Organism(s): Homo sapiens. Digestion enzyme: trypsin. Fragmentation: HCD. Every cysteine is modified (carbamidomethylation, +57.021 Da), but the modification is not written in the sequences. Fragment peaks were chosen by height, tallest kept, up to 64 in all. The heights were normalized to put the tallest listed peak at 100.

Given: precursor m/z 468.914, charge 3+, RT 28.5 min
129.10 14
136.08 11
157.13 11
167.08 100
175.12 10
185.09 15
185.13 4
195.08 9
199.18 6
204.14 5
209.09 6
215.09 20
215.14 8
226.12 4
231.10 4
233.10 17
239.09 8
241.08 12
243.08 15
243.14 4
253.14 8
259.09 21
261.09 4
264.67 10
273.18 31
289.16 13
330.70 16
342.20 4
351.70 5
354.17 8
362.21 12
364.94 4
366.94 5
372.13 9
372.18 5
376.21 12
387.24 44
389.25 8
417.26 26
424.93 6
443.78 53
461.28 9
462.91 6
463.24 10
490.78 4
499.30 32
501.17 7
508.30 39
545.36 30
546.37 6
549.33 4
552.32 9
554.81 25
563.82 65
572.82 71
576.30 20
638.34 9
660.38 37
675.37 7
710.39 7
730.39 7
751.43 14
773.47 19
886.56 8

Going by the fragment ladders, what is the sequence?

The precursor appears at m/z 468.914 with charge 3+; its neutral mass is 1403.720 Da.

y series, read from the C-terminus, beginning at water plus a proton (19.018):
y1 175.12: +156.10 = R
y2 289.16: +114.04 = N
y3 417.26: +128.10 = K
y4 545.36: +128.10 = K
y5 660.38: +115.02 = D
y6 773.47: +113.09 = L/I
y7 886.56: +113.09 = L/I
Step from the final y ion to the whole peptide (MH+): 518.17 = an unread stretch

So far the sequence reads <518.17>LLDKKNR, with masses in place of the unread parts. I and L are not distinguished.

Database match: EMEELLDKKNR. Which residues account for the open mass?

Gap 518.17 -> EMEE (518.168)
Whole peptide: calculated 1403.708 Da, measured 1403.720.

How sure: secure
Matched peaks: 175.12: y1+; 215.14: int EL-CO; 231.10: int EE-CO; 233.10: a2+; 241.08: int EE-H2O; 243.08: b2-H2O+; 243.14: int EL; 259.09: int EE; 261.09: b2+; 264.67: y4-NH3++; 273.18: y4++; 289.16: y2+; 330.70: y5++; 342.20: int LLD; 354.17: int EEL-H2O; 372.13: b3-H2O+; 372.18: int EEL; 387.24: y6++; 417.26: y3+; 443.78: y7++; 462.91: precursor-H2O+++; 499.30: y8-H2O++; 501.17: b4-H2O+; 508.30: y8++; 545.36: y4+; 563.82: y9-H2O++; 572.82: y9++; 638.34: y10++; 660.38: y5+; 773.47: y6+; 886.56: y7+